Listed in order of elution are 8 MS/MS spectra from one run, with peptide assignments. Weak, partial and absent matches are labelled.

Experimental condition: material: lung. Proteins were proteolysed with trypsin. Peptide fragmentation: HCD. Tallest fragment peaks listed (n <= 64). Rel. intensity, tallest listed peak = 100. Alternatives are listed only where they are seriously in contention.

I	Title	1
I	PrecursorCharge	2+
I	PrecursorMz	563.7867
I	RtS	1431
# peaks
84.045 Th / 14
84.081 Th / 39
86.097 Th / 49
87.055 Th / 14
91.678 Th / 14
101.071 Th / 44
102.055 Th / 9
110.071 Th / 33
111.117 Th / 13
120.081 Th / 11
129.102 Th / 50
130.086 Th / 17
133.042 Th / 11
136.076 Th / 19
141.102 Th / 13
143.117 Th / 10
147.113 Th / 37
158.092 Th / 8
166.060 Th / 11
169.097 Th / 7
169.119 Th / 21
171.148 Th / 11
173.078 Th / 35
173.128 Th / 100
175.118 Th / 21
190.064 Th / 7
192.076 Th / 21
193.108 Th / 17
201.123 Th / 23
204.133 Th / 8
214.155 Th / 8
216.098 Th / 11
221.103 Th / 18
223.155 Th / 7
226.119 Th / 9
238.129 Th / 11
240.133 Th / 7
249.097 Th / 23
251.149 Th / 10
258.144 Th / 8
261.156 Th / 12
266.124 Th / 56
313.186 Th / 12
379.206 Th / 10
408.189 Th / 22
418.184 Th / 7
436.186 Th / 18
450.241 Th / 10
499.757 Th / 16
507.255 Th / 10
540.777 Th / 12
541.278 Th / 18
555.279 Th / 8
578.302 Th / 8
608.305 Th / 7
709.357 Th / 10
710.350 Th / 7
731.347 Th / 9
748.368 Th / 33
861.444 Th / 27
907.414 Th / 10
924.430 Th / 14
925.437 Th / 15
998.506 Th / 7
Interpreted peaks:
m/z 147.113: y1 +K
m/z 436.186: y3 +C[+57.0215]E
m/z 748.368: y6 +AQL
m/z 861.444: y7 +I
m/z 998.506: y8 +H
m/z 499.757: y8²⁺
m/z 266.124: b2 +[+57.0215]-AH
m/z 379.206: b3 +I
m/z 450.241: b4 +A
m/z 578.302: b5 +Q
m/z 129.102: y1-H2O
m/z 130.086: y1-NH3
m/z 258.144: y2-H2O
m/z 101.071: a1
m/z 238.129: a2
m/z 555.279: precursor-NH3²⁺
m/z 313.186: internal IAQ
m/z 84.045: E-H2O immonium
m/z 84.081: K-NH3 immonium
m/z 86.097: L/I immonium
m/z 102.055: E immonium
m/z 110.071: H immonium
m/z 133.042: C(cam) immonium
Rank 1: [+57.0215]-AHIAQLC[+57.0215]EK, probability 0.80; something else, probability 0.20
Precursor neutral mass: 1125.559 Da

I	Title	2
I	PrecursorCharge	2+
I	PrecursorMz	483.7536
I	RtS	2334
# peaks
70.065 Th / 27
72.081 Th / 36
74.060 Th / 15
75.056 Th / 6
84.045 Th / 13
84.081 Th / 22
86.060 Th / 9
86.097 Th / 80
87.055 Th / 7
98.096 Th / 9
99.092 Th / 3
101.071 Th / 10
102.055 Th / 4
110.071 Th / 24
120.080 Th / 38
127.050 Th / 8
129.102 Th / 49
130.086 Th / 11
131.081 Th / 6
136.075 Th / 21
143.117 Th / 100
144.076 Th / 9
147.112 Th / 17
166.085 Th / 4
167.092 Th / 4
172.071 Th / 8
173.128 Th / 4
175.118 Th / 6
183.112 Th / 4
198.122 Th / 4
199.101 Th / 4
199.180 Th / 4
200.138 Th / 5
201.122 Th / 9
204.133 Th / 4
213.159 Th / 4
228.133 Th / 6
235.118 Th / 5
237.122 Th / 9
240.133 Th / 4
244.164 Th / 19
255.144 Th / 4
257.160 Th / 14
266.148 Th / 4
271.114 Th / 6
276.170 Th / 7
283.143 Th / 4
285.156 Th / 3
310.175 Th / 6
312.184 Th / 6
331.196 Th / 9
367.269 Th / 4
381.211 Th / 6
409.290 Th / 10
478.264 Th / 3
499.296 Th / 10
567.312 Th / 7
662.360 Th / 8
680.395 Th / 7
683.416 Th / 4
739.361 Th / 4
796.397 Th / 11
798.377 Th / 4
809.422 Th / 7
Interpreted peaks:
m/z 147.112: y1 +K
m/z 244.164: y2 +P
m/z 331.196: y3 +S
m/z 478.264: y4 +F
m/z 796.397: y7 +GNF
m/z 228.133: b2 +[+57.0215]-LG
m/z 129.102: y1-H2O
m/z 130.086: y1-NH3
m/z 143.117: a1
m/z 200.138: a2
m/z 144.076: internal GN-CO
m/z 172.071: internal GN
m/z 70.065: P immonium
m/z 84.081: K-NH3 immonium
m/z 86.097: L/I immonium
m/z 87.055: N immonium
m/z 120.080: F immonium
Rank 1: [+57.0215]-LGNFFSPK, probability 0.75; something else, probability 0.25
Precursor neutral mass: 965.493 Da

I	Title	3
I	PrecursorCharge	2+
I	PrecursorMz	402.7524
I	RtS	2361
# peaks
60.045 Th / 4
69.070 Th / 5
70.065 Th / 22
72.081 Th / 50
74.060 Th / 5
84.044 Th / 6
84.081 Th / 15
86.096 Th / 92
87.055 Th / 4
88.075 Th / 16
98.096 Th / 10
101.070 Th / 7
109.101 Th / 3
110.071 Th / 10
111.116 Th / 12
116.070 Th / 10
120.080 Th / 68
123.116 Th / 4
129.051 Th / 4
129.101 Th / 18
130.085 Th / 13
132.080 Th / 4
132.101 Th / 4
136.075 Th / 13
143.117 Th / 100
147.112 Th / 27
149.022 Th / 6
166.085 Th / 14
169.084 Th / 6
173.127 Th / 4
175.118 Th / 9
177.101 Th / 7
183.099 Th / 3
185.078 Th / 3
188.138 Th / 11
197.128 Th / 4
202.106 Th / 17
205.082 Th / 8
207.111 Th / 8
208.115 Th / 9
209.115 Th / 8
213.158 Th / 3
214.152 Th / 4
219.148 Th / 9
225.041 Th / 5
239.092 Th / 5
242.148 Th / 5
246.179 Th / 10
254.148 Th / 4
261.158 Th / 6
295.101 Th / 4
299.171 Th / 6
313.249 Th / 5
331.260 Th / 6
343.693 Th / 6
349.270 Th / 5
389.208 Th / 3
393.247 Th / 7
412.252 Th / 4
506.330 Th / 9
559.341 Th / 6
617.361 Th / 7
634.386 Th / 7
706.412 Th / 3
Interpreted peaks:
m/z 147.112: y1 +K
m/z 246.179: y2 +V
m/z 634.386: y6
m/z 129.101: y1-H2O
m/z 130.085: y1-NH3
m/z 617.361: y6-NH3
m/z 143.117: a2
m/z 213.158: internal LV
m/z 242.148: internal AGL
m/z 72.081: V immonium
m/z 84.081: K-NH3 immonium
m/z 86.096: L/I immonium
m/z 120.080: F immonium
Rank 1: LGFAGLVK, probability 0.80; something else, probability 0.20
Precursor neutral mass: 803.490 Da

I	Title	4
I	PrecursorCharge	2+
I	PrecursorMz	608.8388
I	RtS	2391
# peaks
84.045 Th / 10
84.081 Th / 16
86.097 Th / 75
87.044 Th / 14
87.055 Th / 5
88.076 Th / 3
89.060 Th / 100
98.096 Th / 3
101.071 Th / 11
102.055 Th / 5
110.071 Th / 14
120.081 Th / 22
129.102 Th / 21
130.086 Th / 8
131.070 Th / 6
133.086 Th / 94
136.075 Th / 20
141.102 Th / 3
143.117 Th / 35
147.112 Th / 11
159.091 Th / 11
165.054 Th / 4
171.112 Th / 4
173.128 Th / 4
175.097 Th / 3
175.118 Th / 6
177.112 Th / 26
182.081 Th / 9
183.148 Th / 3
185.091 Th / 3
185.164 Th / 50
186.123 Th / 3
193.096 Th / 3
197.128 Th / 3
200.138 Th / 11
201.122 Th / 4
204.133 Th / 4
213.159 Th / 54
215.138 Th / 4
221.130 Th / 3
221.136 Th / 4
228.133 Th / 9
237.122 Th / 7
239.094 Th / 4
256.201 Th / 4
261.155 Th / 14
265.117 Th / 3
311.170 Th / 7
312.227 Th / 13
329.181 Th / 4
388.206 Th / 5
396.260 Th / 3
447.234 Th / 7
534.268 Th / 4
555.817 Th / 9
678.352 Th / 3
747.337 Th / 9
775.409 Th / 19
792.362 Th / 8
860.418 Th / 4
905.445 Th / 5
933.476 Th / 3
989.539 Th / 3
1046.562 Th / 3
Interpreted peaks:
m/z 175.118: y1 +R
m/z 678.352: y6
m/z 775.409: y7 +P
m/z 388.206: y7²⁺
m/z 989.539: y9 +TL
m/z 1046.562: y10 +G
m/z 171.112: b1 +[+57.0215]-L
m/z 228.133: b2 +G
m/z 329.181: b3 +T
m/z 311.170: b3-H2O
m/z 143.117: a1
m/z 200.138: a2
m/z 86.097: L/I immonium
m/z 120.081: F immonium
Rank 1: [+57.0215]-LGTLPPAFSTR, probability 0.70; something else, probability 0.30
Precursor neutral mass: 1215.663 Da

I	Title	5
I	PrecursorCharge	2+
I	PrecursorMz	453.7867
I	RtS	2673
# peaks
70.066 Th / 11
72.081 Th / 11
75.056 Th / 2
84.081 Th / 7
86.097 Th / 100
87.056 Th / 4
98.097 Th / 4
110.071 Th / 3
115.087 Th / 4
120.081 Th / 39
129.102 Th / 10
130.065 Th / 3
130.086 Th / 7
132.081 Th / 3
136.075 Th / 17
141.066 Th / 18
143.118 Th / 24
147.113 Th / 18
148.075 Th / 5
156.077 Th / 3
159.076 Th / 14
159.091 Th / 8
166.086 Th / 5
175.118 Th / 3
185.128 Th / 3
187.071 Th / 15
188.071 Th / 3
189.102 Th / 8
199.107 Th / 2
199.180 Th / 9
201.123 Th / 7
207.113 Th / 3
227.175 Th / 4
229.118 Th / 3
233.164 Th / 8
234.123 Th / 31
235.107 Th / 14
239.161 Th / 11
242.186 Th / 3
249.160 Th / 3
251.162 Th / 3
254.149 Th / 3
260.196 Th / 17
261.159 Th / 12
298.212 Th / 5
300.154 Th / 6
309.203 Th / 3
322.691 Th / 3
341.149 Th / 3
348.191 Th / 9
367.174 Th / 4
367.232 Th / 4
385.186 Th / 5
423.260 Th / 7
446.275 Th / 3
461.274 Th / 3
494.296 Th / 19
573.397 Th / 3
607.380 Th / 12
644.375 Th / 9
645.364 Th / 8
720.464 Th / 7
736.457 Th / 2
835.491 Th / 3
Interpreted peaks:
m/z 147.113: y1 +K
m/z 260.196: y2 +L
m/z 573.397: y5 +ISL
m/z 736.457: y6 +Y
m/z 129.102: y1-H2O
m/z 130.086: y1-NH3
m/z 242.186: y2-H2O
m/z 143.118: a1
m/z 84.081: K-NH3 immonium
m/z 86.097: L/I immonium
m/z 136.075: Y immonium
Rank 1: [+57.0215]-IYISLLK, probability 0.75; something else, probability 0.25
Precursor neutral mass: 905.559 Da

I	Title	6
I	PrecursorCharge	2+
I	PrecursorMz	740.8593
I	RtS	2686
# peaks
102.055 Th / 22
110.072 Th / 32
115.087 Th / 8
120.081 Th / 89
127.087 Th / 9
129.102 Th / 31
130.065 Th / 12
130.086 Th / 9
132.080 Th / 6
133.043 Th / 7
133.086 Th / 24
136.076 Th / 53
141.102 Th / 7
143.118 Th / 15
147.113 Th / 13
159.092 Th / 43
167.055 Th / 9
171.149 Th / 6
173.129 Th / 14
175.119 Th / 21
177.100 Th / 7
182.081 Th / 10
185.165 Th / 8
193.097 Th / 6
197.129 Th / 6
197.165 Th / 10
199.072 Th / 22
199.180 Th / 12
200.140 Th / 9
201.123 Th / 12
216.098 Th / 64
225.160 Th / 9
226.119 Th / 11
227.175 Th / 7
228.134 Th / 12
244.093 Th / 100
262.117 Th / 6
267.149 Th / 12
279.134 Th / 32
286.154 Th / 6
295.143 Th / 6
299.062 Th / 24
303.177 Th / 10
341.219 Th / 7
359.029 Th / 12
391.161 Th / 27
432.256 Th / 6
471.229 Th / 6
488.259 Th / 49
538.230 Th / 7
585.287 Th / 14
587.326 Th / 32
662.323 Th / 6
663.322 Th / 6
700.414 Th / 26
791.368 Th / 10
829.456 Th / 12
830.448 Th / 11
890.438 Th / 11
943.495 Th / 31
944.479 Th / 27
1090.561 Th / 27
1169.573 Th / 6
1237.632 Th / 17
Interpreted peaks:
m/z 175.119: y1 +R
m/z 303.177: y2 +Q
m/z 488.259: y4 +GQ
m/z 587.326: y5 +V
m/z 700.414: y6 +L
m/z 829.456: y7 +E
m/z 943.495: y8 +N
m/z 1090.561: y9 +F
m/z 1237.632: y10 +F
m/z 244.093: b2 +[+57.0215]-GE
m/z 391.161: b3 +F
m/z 538.230: b4 +F
m/z 286.154: y2-NH3
m/z 471.229: y4-NH3
m/z 216.098: a2
m/z 262.117: internal FN
m/z 267.149: internal FF-CO
m/z 295.143: internal FF
m/z 102.055: E immonium
m/z 120.081: F immonium
m/z 830.448: y7 M+1
Rank 1: [+57.0215]-GEFFNELVGQQR, probability 0.70; something else, probability 0.30
Precursor neutral mass: 1479.704 Da

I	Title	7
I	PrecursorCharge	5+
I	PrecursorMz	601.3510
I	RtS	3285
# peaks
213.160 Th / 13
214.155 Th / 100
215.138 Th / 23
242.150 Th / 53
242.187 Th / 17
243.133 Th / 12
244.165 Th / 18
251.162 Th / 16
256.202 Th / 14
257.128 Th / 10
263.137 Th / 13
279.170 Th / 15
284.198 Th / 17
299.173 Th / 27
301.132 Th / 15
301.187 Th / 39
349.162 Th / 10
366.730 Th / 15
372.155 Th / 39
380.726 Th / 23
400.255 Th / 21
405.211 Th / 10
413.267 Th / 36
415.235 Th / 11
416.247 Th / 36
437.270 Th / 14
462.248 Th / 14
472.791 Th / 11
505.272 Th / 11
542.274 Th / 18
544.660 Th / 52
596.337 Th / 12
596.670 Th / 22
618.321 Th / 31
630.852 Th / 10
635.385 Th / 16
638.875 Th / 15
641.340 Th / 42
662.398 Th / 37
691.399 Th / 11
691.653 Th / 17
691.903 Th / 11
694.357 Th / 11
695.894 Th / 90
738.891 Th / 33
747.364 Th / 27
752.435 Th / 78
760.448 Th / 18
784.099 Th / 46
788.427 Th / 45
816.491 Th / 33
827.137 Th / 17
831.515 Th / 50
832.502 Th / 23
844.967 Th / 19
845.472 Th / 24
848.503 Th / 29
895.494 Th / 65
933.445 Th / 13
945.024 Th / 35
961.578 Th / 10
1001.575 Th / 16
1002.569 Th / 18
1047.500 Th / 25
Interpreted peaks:
m/z 244.165: y2 +PK
m/z 301.187: y3 +G
m/z 400.255: y4 +V
m/z 694.357: y6 +YM
m/z 738.891: y12²⁺
m/z 788.427: y13²⁺ +V
m/z 844.967: y14²⁺ +L
m/z 895.494: y15²⁺ +T
m/z 945.024: y16²⁺ +V
m/z 784.099: y21³⁺
m/z 242.150: b2 +[+57.0215]-LA
m/z 299.173: b3 +G
m/z 214.155: a2
m/z 1001.575: precursor³⁺
m/z 284.198: internal GLL
m/z 349.162: internal PGGH
m/z 462.248: internal PGGHL
m/z 845.472: y14²⁺ M+1
Rank 1: [+57.0215]-LAGLLKPGGHLVTLVTLRFQHYMVGPK, probability 0.40; LAGLLKPGGH[+57.0215]LVTLVTLRFQHYMVGPK, probability 0.15; something else, probability 0.45
Precursor neutral mass: 3001.719 Da

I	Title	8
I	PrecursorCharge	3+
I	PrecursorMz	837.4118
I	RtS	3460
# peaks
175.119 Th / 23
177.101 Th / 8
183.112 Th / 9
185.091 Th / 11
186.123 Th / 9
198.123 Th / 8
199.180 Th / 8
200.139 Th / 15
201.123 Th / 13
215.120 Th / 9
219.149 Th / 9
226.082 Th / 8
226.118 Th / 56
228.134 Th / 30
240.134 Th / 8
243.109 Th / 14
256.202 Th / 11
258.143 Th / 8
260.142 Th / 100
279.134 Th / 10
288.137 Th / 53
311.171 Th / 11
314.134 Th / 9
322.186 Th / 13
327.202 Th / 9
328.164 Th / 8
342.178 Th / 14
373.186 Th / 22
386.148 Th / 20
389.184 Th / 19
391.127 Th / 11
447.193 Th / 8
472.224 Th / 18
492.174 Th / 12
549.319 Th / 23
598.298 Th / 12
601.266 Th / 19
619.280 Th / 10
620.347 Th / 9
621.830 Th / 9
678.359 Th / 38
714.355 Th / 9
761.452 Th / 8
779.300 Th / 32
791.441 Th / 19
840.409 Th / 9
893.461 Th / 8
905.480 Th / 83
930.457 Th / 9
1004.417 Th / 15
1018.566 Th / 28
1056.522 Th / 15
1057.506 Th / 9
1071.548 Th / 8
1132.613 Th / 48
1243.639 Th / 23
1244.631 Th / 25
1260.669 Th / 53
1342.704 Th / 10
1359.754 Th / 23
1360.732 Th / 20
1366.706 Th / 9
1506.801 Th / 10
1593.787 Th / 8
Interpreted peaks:
m/z 175.119: y1 +R
m/z 322.186: y2 +F
m/z 549.319: y4 +NL
m/z 678.359: y5 +E
m/z 791.441: y6 +I
m/z 905.480: y7 +N
m/z 1018.566: y8 +I
m/z 1132.613: y9 +N
m/z 1260.669: y10 +Q
m/z 1359.754: y11 +V
m/z 1506.801: y12 +F
m/z 288.137: b2 +[+57.0215]-MV
m/z 389.184: b3 +T
m/z 619.280: b5 +TE
m/z 779.300: b6 +C[+57.0215]
m/z 1004.417: b8 +PQ
m/z 1243.639: y10-NH3
m/z 621.830: y10-H2O²⁺
m/z 1342.704: y11-NH3
m/z 472.224: b4-H2O
m/z 601.266: b5-H2O
m/z 260.142: a2
m/z 183.112: internal VT-H2O
m/z 198.123: internal PQ-CO
m/z 200.139: internal VQ-CO
m/z 201.123: internal VT
m/z 226.118: internal PQ
m/z 228.134: internal VQ
m/z 243.109: internal QN
m/z 342.178: internal VQN
m/z 373.186: internal PQF
m/z 386.148: internal C[+57.0215]PQ
m/z 391.127: internal TEC[+57.0215]
m/z 492.174: internal TTEC[+57.0215]
m/z 714.355: internal PQFVQN
m/z 1244.631: y10-NH3 M+1
Rank 1: [+57.0215]-MVTTEC[+57.0215]PQFVQNINIENLFR, probability 0.65; something else, probability 0.35
Precursor neutral mass: 2509.214 Da